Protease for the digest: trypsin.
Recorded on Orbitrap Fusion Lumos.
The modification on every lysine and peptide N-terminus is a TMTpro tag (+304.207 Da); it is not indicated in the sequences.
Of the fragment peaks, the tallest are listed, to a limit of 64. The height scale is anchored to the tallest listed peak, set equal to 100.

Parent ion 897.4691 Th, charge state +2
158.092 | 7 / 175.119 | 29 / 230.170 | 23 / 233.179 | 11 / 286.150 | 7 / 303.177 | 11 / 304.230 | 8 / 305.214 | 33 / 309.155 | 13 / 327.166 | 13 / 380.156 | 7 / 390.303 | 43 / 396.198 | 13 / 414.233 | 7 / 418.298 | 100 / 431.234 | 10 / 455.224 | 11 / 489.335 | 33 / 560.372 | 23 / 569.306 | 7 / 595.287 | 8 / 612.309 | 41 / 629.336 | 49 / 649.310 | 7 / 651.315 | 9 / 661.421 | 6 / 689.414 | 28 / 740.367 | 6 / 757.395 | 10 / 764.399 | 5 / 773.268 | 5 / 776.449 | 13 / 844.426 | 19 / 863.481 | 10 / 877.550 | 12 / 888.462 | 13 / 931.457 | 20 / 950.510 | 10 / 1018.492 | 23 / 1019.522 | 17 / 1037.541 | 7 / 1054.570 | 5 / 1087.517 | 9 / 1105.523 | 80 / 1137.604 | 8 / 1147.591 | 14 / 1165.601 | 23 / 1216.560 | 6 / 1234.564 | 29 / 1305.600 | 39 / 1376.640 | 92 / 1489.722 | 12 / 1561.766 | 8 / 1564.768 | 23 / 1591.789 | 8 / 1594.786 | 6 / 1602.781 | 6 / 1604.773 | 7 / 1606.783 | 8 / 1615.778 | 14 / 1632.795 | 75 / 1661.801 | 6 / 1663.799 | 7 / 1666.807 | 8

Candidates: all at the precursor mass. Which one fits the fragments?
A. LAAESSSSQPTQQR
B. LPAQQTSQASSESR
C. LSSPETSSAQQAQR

A; LAAESSSSQPTQQR.

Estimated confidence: 0.99
Peak assignments: 418.298 -> b1 | 1376.640 -> y13 | 1105.523 -> y10 | 629.336 -> y5 | 390.303 -> a1 | 612.309 -> y5-NH3 | 1305.600 -> y12 | 489.335 -> b2 | 305.214 -> whole tag | 1234.564 -> y11 | 175.119 -> y1 | 689.414 -> b4 | 560.372 -> b3 | 1018.492 -> y9 | 1165.601 -> b9 | 931.457 -> y8 | 844.426 -> y7 | 1147.591 -> b9-H2O | 776.449 -> b5 | 327.166 -> int QPT | 309.155 -> int QPT-H2O | 888.462 -> precursor-H2O++ | 303.177 -> y2 | 455.224 -> int QPTQ | 950.510 -> b7 | 863.481 -> b6 | 757.395 -> y6 | 431.234 -> y3 | 1087.517 -> y10-H2O | 1137.604 -> a9 | 286.150 -> y2-NH3 | 1037.541 -> b8 | 158.092 -> y1-NH3 | 1216.560 -> y11-H2O | 661.421 -> a4 | 1602.781 -> b13-NH3 | 740.367 -> y6-NH3